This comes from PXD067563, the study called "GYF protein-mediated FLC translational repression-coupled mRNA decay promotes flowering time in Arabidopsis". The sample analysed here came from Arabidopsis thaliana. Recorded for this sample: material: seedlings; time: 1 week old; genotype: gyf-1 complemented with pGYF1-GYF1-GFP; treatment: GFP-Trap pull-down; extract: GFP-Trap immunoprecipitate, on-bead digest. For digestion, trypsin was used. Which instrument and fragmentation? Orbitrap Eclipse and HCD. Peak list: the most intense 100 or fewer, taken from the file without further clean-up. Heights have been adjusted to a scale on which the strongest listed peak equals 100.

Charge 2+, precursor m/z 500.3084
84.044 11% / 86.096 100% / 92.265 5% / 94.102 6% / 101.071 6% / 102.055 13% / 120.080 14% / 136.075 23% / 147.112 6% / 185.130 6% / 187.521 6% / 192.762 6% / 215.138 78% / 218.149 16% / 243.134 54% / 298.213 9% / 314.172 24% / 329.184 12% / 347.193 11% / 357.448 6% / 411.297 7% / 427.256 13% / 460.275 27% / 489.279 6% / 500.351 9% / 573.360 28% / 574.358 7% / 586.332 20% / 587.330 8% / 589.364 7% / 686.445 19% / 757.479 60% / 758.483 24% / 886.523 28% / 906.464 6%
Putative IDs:
- LEALLLEAK, 99%
Modifications: none
Precursor mass error: +1.0 ppm
Matched intensity: 80%
Precursor neutral mass: 998.602 Da
Peak identities:
imm. E-H2O: 84.044
imm. L/I: 86.096
imm. E: 102.055
y1: 147.112
internal-AL: 185.130
a2: 215.138
y2: 218.149
b2: 243.134
internal-ALL: 298.213
b3: 314.172
y3-H2O: 329.184
y3: 347.193
internal-ALLL: 411.297
b4: 427.256
y4: 460.275
y5: 573.360
y6: 686.445
y7: 757.479
y7 13C: 758.483
y8: 886.523